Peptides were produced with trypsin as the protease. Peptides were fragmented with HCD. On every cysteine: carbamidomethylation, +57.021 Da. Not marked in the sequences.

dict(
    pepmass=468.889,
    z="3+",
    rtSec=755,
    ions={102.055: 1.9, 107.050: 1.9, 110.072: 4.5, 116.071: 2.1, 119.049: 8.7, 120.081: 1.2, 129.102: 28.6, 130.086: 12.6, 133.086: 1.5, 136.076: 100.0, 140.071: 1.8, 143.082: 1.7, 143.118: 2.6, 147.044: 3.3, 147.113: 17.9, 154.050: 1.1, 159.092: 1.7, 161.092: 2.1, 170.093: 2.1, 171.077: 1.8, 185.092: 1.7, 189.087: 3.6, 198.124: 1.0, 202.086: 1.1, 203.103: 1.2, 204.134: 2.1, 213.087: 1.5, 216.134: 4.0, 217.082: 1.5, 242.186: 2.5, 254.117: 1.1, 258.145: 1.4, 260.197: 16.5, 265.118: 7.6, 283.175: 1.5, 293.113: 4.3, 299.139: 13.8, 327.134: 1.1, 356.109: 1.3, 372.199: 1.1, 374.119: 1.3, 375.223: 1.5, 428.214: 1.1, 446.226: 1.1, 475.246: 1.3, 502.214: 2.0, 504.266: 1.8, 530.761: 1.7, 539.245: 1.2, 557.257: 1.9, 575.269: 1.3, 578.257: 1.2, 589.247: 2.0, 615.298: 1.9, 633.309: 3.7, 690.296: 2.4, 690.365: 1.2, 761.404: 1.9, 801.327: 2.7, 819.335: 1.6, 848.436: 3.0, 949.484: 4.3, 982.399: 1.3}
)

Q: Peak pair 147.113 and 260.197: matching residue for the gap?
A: Difference 113.084, in line with leucine or isoleucine (L/I) (residue mass 113.084).

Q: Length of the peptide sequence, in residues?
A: Residue count: 11.

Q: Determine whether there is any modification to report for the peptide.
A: Negative.

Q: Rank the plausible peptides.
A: YYETSKEEDLK (99%)

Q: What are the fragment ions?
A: imm(E) 102.055, y1-H2O 129.102, y1-NH3 130.086, imm(Y) 136.076, y1 147.113, TS-CO internal 161.092, TS-H2O internal 171.077, TS internal 189.087, SK-H2O internal 198.124, SK internal 216.134, y2-H2O 242.186, KE internal 258.145, y2 260.197, YE-CO internal 265.118, YE internal 293.113, a2 299.139, b2 327.134, EED-H2O internal 356.109, y6-H2O 2+ 372.199, EED internal 374.119, y3 375.223, ETSK internal 446.226, y8 2+ 475.246, KEED internal 502.214, y4 504.266, y9-H2O 2+ 530.761, y5-H2O 615.298, y5 633.309, y6 761.404, y7 848.436, y8 949.484

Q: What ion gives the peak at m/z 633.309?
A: That peak, m/z 633.309, is y5: the last 5 residues (EEDLK), charge 1+.

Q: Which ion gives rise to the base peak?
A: m/z 136.076: imm(Y), the immonium ion of tyrosine.

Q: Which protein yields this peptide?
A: Formin-1 (Fmn1, Q05860), residues 1120 to 1130.